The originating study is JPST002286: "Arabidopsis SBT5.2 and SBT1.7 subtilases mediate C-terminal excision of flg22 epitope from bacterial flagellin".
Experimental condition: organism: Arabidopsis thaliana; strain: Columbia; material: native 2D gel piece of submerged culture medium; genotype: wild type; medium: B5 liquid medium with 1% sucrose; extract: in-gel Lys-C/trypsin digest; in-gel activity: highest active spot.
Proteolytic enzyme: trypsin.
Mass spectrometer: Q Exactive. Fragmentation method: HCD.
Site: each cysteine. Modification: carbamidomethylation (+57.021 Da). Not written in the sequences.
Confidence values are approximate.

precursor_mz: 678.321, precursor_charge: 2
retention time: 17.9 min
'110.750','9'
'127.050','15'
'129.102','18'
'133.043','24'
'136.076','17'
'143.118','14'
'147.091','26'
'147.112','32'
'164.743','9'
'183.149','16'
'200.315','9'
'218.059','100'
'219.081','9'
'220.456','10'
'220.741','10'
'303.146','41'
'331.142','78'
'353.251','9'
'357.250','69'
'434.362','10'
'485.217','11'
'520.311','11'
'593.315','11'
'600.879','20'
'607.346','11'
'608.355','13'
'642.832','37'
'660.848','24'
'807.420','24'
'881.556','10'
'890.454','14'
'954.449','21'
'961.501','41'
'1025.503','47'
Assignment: CGIAM(+15.99)EASYPIK (fairly high, 95%)
Elemental formula: C58H94N14O19S2
Explained intensity: 69%
Bonds covered: 8 of 11
Stretches of unproven order: C1-G2, E6-A7, P10-I11
Peak identities: y1-H2O = 129.102; a1 = 133.043; imm. Y = 136.076; y1 = 147.112; b2 = 218.059; AM(+15.99) internal = 219.081; a3 = 303.146; b3 = 331.142; y3 = 357.250; b5-CH4SO = 485.217; y4 = 520.311; y5 = 607.346; y7 = 807.420; y8-CH4SO = 890.454; y8 = 954.449; y9-CH4SO = 961.501; y9 = 1025.503